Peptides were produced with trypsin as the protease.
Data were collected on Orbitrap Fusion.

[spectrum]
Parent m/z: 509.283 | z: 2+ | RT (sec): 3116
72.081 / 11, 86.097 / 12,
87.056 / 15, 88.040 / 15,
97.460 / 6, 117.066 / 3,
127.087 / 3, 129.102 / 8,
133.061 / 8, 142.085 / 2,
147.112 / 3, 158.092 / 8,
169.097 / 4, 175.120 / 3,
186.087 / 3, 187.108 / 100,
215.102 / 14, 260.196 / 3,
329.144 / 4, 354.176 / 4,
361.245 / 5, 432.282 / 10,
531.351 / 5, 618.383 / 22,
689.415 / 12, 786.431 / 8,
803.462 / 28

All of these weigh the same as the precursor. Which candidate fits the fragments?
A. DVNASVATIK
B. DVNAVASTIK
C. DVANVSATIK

Answer: A
A count of matched b and y ions gives 10 for A, 8 for B and 7 for C.

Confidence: near certain, 99%
Marked peaks: 187.108 [a2] | 803.462 [y8] | 618.383 [y6] | 87.056 [immonium N] | 88.040 [a1] | 215.102 [b2] | 86.097 [immonium L/I] | 689.415 [y7] | 72.081 [immonium V] | 432.282 [y4] | 129.102 [y1-H2O] | 786.431 [y8-NH3] | 158.092 [NA-CO internal] | 361.245 [y3] | 531.351 [y5] | 329.144 [b3] | 147.112 [y1] | 186.087 [NA internal] | 260.196 [y2]